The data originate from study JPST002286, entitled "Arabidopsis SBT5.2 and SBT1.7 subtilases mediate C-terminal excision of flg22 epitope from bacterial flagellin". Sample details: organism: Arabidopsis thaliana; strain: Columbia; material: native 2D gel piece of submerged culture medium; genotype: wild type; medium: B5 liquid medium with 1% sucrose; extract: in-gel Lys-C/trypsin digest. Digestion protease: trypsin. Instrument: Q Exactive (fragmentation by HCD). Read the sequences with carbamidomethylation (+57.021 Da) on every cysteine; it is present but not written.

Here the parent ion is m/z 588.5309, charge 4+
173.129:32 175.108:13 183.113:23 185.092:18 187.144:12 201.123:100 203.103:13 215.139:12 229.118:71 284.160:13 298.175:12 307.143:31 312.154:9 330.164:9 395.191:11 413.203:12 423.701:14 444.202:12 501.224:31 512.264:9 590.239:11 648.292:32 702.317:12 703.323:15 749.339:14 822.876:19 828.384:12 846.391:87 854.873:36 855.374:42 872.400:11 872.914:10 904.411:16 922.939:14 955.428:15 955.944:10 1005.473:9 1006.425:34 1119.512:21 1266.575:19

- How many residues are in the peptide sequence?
  Residues: 20.

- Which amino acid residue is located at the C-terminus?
  K (lysine).

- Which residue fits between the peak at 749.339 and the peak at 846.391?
  The gap amounts to 97.052; the matching residue is proline (P) at residue mass 97.053.

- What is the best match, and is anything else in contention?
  {"IDLTTVGTM[Oxidation]HFLCPTFGHCK": 0.98}

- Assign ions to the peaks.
  175.108 -> internal TT-CO; 185.092 -> internal TT-H2O; 187.144 -> internal LT-CO; 201.123 -> a2; 203.103 -> internal TT; 215.139 -> internal LT; 229.118 -> b2; 307.143 -> y2; 312.154 -> internal DLT-H2O; 330.164 -> internal DLT; 423.701 -> y7(2+); 444.202 -> y3; 501.224 -> y4; 648.292 -> y5; 702.317 -> y11(2+); 749.339 -> y6; 822.876 -> y14-CH4SO(2+); 828.384 -> y7-H2O; 846.391 -> y7; 854.873 -> y14(2+); 855.374 -> y14(2+) 13C; 904.411 -> y15(2+); 1006.425 -> y8; 1119.512 -> y9; 1266.575 -> y10

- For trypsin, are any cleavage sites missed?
  No.

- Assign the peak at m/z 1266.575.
  The signal at m/z 1266.575 corresponds to y10, namely the last 10 residues (FLCPTFGHCK), charge 1+.